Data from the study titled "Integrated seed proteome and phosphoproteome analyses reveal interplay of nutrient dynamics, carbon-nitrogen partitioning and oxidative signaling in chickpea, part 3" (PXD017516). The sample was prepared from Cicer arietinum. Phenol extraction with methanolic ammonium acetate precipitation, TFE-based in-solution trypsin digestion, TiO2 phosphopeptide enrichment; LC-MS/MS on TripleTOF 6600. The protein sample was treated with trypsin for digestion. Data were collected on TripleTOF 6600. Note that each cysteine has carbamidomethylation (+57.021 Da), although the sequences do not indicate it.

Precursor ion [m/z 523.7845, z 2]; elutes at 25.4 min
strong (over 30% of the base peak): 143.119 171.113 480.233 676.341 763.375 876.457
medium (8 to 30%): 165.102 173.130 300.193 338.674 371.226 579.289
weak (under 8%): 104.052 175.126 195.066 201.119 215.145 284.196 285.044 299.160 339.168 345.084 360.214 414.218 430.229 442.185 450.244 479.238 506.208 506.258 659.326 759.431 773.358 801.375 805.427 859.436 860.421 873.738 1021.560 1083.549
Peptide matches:
1) AVLSPEQFR (confidence 99%)
Mods: none; Formula: C47H75N13O14; Theoretical neutral mass: 1045.5556 Da; Mass error: -1.1 ppm; Bond coverage: 5 of 8; Organism: Cicer arietinum; Measured neutral mass: 1045.554 Da
Labelled peaks: 450.244 = y3; 579.289 = y4; 676.341 = y5; 338.674 = y5²⁺; 763.375 = y6; 876.457 = y7; 171.113 = b2; 284.196 = b3; 371.226 = b4; 859.436 = y7-NH3; 143.119 = a2; 300.193 = internal VLS